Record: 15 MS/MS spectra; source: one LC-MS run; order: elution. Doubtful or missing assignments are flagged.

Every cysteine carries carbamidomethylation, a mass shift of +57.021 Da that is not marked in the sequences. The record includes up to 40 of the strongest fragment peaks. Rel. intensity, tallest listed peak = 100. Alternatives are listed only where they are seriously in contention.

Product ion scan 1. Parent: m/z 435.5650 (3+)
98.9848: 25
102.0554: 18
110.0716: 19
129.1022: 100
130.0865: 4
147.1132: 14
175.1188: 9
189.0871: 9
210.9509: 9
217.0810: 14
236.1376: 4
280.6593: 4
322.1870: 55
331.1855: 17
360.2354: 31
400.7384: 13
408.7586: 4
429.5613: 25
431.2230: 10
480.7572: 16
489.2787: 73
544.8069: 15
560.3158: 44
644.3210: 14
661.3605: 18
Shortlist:
* TDKVAETAEGRK	99%
Identified fragments:
- 102.06: E immonium
- 129.10: y(1)-H2O+
- 130.09: y(1)-NH3+
- 147.11: y(1)+
- 189.09: a(2)+
- 217.08: b(2)+
- 236.14: y(4)-H2O++
- 280.66: y(5)++
- 331.19: y(6)++
- 360.24: y(3)+
- 429.56: parent-H2O+++
- 431.22: y(8)++
- 480.76: y(9)++
- 489.28: y(4)+
- 544.81: y(10)++
- 560.32: y(5)+
- 644.32: b(6)+
- 661.36: y(6)+

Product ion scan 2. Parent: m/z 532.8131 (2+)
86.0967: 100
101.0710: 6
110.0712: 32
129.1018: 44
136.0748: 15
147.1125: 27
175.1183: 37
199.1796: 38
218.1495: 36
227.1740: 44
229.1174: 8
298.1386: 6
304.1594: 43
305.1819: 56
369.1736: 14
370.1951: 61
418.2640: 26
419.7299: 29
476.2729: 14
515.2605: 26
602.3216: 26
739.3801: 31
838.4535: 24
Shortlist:
* ILVHQGLER	99%
Identified fragments:
- 86.10: L/I immonium
- 101.07: Q immonium
- 110.07: H immonium
- 175.12: y(1)+
- 199.18: a(2)+
- 227.17: b(2)+
- 304.16: y(2)+
- 370.20: y(6)++
- 419.73: y(7)++
- 476.27: y(8)++
- 602.32: y(5)+
- 739.38: y(6)+
- 838.45: y(7)+

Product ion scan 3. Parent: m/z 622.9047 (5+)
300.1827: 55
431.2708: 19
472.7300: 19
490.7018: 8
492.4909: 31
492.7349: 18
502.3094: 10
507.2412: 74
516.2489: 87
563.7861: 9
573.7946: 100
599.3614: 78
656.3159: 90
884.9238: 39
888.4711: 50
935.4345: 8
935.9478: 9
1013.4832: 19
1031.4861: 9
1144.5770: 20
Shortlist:
* ALSHPHSVDSLPTSANQEDHVSMAPAAGKR	90%
Identified fragments:
- 300.18: y(6)++
- 431.27: y(4)+
- 472.73: b(9)++
- 502.31: y(5)+
- 507.24: b(10)-H2O++
- 516.25: b(10)++
- 563.79: b(11)-H2O++
- 599.36: y(6)+
- 656.32: y(19)+++
- 884.92: y(17)++
- 888.47: y(9)+
- 935.43: y(18)++
- 1013.48: b(10)-H2O+
- 1031.49: b(10)+
- 1144.58: b(11)+

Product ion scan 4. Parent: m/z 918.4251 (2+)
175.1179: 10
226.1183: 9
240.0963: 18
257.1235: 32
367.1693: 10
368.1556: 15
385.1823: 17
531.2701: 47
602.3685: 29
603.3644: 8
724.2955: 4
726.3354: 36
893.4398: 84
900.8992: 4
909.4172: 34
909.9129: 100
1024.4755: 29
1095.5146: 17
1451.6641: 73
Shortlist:
* QQQPQMAMPGHAPMQR	90%
Identified fragments:
- 175.12: y(1)+
- 226.12: int. QP
- 240.10: b(2)-NH3+
- 257.12: b(2)+
- 367.17: b(3)-H2O+
- 368.16: b(3)-NH3+
- 385.18: b(3)+
- 531.27: y(4)+
- 726.34: y(13)++
- 893.44: y(8)+
- 909.42: parent-H2O++
- 909.91: parent-NH3++
- 1024.48: y(9)+
- 1095.51: y(10)+
- 1451.66: y(13)+

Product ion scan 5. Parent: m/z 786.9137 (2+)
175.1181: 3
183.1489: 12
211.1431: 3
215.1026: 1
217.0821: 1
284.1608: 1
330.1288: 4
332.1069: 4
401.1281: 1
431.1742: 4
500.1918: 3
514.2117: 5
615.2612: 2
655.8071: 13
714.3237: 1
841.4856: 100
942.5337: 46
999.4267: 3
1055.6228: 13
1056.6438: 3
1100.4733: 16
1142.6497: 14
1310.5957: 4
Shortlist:
* VDDTSLTPSAQVLAR	99%
Identified fragments:
- 175.12: y(1)+
- 215.10: b(2)+
- 217.08: int. DT
- 330.13: b(3)+
- 332.11: int. DDT
- 431.17: b(4)+
- 500.19: b(5)-H2O+
- 714.32: b(7)-H2O+
- 841.49: y(8)+
- 942.53: y(9)+
- 1055.62: y(10)+
- 1142.65: y(11)+

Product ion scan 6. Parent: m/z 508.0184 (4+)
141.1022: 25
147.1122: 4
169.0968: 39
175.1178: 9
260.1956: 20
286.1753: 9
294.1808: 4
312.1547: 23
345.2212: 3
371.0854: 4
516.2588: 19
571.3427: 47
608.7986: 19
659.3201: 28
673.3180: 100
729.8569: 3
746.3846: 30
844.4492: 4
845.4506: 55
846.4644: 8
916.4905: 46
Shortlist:
* RMVEMLNRGEELPVDLK	90%
Identified fragments:
- 147.11: y(1)+
- 260.20: y(2)+
- 286.18: y(5)++
- 312.15: int. PVD
- 516.26: b(4)+
- 571.34: y(5)+
- 608.80: b(10)++
- 673.32: b(11)++
- 729.86: b(12)++

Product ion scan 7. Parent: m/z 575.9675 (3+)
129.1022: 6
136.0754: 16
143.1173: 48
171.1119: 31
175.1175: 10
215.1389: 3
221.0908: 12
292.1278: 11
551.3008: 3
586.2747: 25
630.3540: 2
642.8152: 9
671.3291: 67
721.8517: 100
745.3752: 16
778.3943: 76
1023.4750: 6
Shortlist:
* AVITGLGFETADRYGR	90%
Identified fragments:
- 136.08: Y immonium
- 143.12: a(2)+
- 171.11: b(2)+
- 175.12: y(1)+
- 215.14: int. IT
- 221.09: int. YG
- 551.30: y(4)+
- 586.27: y(10)++
- 642.82: y(11)++
- 671.33: y(12)++
- 721.85: y(13)++
- 778.39: y(14)++

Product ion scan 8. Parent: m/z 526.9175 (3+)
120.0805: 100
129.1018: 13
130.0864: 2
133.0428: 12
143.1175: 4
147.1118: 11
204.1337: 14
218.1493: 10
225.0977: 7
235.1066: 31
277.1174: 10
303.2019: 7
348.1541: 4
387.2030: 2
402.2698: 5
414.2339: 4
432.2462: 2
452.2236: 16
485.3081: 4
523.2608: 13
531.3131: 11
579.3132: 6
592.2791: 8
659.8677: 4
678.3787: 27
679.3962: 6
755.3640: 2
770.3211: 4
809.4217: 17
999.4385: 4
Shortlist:
* SHAGVASCMFEALAK	99%
Identified fragments:
- 120.08: F immonium
- 129.10: y(1)-H2O+
- 130.09: y(1)-NH3+
- 133.04: C(cam) immonium
- 147.11: y(1)+
- 218.15: y(2)+
- 225.10: b(2)+
- 277.12: int. FE
- 348.15: int. FEA
- 402.27: y(4)+
- 452.22: b(5)+
- 523.26: b(6)+
- 531.31: y(5)+
- 592.28: b(7)-H2O+
- 678.38: y(6)+
- 770.32: b(8)+
- 809.42: y(7)+

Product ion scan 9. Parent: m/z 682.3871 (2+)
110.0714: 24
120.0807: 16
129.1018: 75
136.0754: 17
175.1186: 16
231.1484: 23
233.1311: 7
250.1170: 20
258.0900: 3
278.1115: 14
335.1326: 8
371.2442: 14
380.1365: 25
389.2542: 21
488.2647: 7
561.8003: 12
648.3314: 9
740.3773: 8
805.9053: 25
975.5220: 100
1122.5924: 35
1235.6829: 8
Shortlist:
* KLFPALYQLDR	90%
Identified fragments:
- 120.08: F immonium
- 136.08: Y immonium
- 175.12: y(1)+
- 371.24: b(3)-H2O+
- 389.25: b(3)+
- 488.26: y(8)++
- 561.80: y(9)++
- 975.52: y(8)+
- 1122.59: y(9)+
- 1235.68: y(10)+

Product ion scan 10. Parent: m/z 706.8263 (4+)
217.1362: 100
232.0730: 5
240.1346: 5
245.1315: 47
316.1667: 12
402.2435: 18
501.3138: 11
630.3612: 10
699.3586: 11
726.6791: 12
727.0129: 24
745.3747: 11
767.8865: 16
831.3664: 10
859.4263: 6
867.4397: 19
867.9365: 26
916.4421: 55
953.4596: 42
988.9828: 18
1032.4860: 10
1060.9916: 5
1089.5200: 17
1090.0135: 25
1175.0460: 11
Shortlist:
* MLACGNGGSAGDAQHFSSELLNRFER	90%
Identified fragments:
- 217.14: a(2)+
- 232.07: int. AC
- 245.13: b(2)+
- 316.17: b(3)+
- 699.36: y(11)++
- 726.68: y(20)+++
- 727.01: y(20)+++ isotope
- 767.89: y(12)++
- 867.44: y(14)++
- 867.94: y(14)++ isotope
- 916.44: y(15)-NH3++
- 953.46: y(16)++
- 988.98: y(17)++
- 1032.49: y(18)++
- 1060.99: y(19)++
- 1089.52: y(20)++
- 1090.01: y(20)++ isotope
- 1175.05: y(22)++

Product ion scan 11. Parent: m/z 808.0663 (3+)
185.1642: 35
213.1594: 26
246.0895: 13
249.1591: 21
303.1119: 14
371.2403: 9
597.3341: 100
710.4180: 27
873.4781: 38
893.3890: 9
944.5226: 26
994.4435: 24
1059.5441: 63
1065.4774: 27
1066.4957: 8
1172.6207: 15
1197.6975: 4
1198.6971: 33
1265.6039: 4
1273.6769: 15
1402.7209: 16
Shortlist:
* YLPNGNAVTNLSLATSEQWTDK	60%
Identified fragments:
- 249.16: a(2)+
- 893.39: y(7)+
- 994.44: y(8)+
- 1065.48: y(9)+
- 1265.60: y(11)+

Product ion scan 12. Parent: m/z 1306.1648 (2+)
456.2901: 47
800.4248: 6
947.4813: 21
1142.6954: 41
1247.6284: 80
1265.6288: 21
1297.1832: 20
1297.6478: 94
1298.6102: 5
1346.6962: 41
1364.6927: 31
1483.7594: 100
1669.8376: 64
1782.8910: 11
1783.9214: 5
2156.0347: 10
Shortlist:
* ALTEQANTLWHVSNVFTNEPALR	90%
Identified fragments:
- 456.29: y(4)+
- 800.42: y(7)+
- 947.48: y(8)+
- 1247.63: y(11)+
- 1265.63: b(11)+
- 1297.65: parent-NH3++
- 1346.70: y(12)+
- 1364.69: b(12)+
- 1483.76: y(13)+
- 1669.84: y(14)+
- 2156.03: b(19)+

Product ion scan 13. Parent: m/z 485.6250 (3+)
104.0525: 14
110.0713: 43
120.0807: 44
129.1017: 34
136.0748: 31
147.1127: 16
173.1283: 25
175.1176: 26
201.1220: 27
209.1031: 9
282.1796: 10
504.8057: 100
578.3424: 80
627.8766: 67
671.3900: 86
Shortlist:
* LSVFPLAWRPLR	90%
Identified fragments:
- 120.08: F immonium
- 173.13: a(2)+
- 175.12: y(1)+
- 201.12: b(2)+
- 282.18: b(3)-H2O+
- 504.81: y(8)++
- 578.34: y(9)++
- 627.88: y(10)++
- 671.39: y(11)++

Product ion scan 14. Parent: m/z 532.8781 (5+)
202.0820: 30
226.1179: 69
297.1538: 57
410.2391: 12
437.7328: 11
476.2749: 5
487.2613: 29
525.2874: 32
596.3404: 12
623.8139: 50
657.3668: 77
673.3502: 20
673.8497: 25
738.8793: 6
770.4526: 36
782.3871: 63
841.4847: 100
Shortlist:
* SNIPALVMSAISMVGVTDHYDRRK	45%
* SNIPAIVMSAISMVGVTDHYDRRK	45%
Mass alone cannot separate the I and L versions.
Identified fragments for the leading candidate:
- 202.08: b(2)+
- 297.15: b(3)-H2O+
- 437.73: y(6)++
- 596.34: b(6)+
- 623.81: y(10)++
- 673.35: y(11)++
- 673.85: y(11)++ isotope
- 738.88: y(12)++
- 782.39: y(13)++

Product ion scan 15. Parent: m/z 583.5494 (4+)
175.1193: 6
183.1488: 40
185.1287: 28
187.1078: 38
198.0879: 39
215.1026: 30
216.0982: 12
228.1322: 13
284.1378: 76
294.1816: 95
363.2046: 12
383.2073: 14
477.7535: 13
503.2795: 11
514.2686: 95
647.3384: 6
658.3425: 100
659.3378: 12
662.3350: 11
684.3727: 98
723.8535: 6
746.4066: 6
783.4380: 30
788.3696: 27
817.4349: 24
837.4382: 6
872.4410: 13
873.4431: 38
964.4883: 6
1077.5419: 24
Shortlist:
* TKVDVDVDPWVYMVGLGYKF	85%
Identified fragments:
- 187.11: int. VD-CO
- 215.10: int. VD
- 284.14: int. PW
- 294.18: y(2)+
- 383.21: int. PWV
- 514.27: y(4)+
- 658.34: b(6)+
- 684.37: y(6)+
- 783.44: y(7)+
- 837.44: y(14)++
- 872.44: b(8)+
- 1077.54: y(9)+

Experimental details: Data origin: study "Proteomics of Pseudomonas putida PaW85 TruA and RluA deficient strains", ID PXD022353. Taxon: Pseudomonas putida KT2440. Recorded for this sample: strain: PaW85 (KT2440 isogenic); material: whole cells; genotype: rluA deletion; medium: M9 glucose + casamino acids; time: mid-log phase. Protease: trypsin. Spectra were acquired on LTQ Orbitrap XL.